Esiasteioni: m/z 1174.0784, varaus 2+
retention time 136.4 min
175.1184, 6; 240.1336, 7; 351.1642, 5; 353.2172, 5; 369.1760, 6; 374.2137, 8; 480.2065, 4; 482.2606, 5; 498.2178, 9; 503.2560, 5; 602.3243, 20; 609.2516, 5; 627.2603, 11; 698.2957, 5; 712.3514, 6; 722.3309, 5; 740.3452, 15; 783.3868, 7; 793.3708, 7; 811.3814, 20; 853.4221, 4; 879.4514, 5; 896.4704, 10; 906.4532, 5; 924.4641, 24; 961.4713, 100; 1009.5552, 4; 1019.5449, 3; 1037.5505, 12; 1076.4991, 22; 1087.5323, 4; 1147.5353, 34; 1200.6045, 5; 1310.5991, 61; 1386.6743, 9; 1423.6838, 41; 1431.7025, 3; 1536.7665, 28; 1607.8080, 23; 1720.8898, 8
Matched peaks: 961.4713 -> y8; 1310.5991 -> y11; 1423.6838 -> y12; 1147.5353 -> y10; 1536.7665 -> y13; 924.4641 -> b8; 1607.8080 -> y14; 1076.4991 -> y9; 602.3243 -> y5; 811.3814 -> b7; 740.3452 -> b6; 1037.5505 -> b9; 627.2603 -> b5; 896.4704 -> a8; 1386.6743 -> b12; 498.2178 -> b4; 1720.8898 -> y15; 374.2137 -> y3; 240.1336 -> b2; 783.3868 -> a7; 793.3708 -> b7-H2O; 369.1760 -> b3; 175.1184 -> y1; 712.3514 -> y12++; 503.2560 -> y4; 351.1642 -> b3-H2O; 722.3309 -> b6-H2O; 1200.6045 -> b10; 609.2516 -> b5-H2O; 906.4532 -> b8-H2O; 480.2065 -> b4-H2O; 1009.5552 -> a9; 1019.5449 -> b9-H2O
Suggested sequence: (pyro)-QKEEELALLYADPFDVEAQR
Conf.: high, 99%
Mods: cyclisation to pyroglutamate on the N-terminus
Molecular formula: C105H159N25O36
Theoretical neutral mass: 2346.1380 Da
Intensity explained: 94%
Bonds covered: 15 of 19
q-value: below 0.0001
Residues whose order the peaks leave open: Q1-K2, P13-D15, A18-Q19

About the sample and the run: Species sampled: Arabidopsis thaliana. Recorded for this sample: material: seedlings; time: 8 days growth, 6 h biotin labelling; medium: liquid medium; extract: streptavidin-purified biotinylated proteins, on-bead trypsin digest. Cleaved with trypsin. Spectra from Q Exactive Plus.